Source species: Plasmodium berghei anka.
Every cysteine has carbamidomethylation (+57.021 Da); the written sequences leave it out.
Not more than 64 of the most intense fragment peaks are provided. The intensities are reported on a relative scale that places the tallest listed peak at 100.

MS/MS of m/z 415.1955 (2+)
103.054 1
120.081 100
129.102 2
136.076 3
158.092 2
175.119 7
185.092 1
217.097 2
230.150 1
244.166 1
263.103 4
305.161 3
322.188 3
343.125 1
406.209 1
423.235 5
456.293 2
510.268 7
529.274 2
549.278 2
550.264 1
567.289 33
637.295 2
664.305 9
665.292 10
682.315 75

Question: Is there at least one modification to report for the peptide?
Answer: Yes, it is modified: deamidation on N2.

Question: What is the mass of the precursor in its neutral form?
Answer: Applying (m/z − 1.00728) × 2 yields 828.376 Da.

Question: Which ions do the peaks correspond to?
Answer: y1 +R (175.12); y2 +F (322.19); y3 +T (423.24); y4 +S (510.27); y5 +G (567.29); y6 +N[Deamidated] (682.32); b2 +FN[Deamidated] (263.10); y1-NH3 (158.09); y2-NH3 (305.16); y3-NH3 (406.21); y5-H2O (549.28); y5-NH3 (550.26); y6-H2O (664.31); y6-NH3 (665.29); immonium F (120.08)

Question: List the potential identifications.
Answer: FN[Deamidated]GSTFR (high)

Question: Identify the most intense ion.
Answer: The annotation at m/z 120.081 is immonium F, which stands for the immonium ion of phenylalanine.

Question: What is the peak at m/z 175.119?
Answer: m/z 175.119, ion y1, the last residue (R), charge 1+.